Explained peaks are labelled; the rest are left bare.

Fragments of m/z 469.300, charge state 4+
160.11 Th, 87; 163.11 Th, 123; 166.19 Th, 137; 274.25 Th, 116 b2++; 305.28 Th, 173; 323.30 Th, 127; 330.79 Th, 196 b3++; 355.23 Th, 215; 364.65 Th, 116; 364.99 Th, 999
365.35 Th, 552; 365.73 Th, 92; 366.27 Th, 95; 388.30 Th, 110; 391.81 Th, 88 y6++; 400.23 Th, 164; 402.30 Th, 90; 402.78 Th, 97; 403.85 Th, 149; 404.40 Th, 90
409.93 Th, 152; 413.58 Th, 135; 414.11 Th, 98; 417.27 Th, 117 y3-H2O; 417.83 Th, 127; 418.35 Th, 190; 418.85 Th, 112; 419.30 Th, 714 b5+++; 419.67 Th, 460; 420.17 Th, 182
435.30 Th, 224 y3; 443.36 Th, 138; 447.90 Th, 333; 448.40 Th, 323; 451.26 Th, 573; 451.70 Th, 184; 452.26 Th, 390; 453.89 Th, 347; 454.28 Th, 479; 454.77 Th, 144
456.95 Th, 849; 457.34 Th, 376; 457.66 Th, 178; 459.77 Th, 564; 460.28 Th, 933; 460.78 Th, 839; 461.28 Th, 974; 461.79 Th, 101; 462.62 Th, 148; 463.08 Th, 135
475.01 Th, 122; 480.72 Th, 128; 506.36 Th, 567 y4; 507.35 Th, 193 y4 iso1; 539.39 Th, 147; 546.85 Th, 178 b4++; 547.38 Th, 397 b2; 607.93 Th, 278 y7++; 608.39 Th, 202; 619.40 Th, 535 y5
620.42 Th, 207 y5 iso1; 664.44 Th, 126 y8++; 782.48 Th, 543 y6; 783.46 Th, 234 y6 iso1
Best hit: NK(+304.21)LK(+304.21)YLAFLR
Est. probability: 98%
Not ruled out: nothing close
Modifications: an iTRAQ 8-plex tag on K2 and an iTRAQ 8-plex tag on K4
Formula: C75[13C]14H148N22[15N]2O19
Calculated mass: 1873.1763 Da
Bonds covered: 6 of 9
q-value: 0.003
Protein match: Large ribosomal subunit protein uL13 (RPL13A, P40429)
Location: 50-59
Protein's organism: Homo sapiens
Precursor neutral mass: 1873.171 Da
Order not shown by the fragments: N1-K2, F8-R10

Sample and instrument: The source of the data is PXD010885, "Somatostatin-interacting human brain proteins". Organism: Homo sapiens. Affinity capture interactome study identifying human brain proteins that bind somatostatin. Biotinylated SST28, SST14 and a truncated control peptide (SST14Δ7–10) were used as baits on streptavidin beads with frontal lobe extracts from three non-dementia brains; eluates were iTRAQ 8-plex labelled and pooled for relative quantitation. Conditions of this sample: material: brain frontal lobe extract; clinical group: non-dementia postmortem; extract: streptavidin affinity capture eluate with biotinylated somatostatin peptide baits; mixed baits: SST28, SST14, SST14Δ7–10 control. The peptides come from proteins digested with trypsin. MS instrument: Orbitrap Fusion ETD | fragmentation: CID. Fragment masses are of low resolution, good to about 0.5 m/z.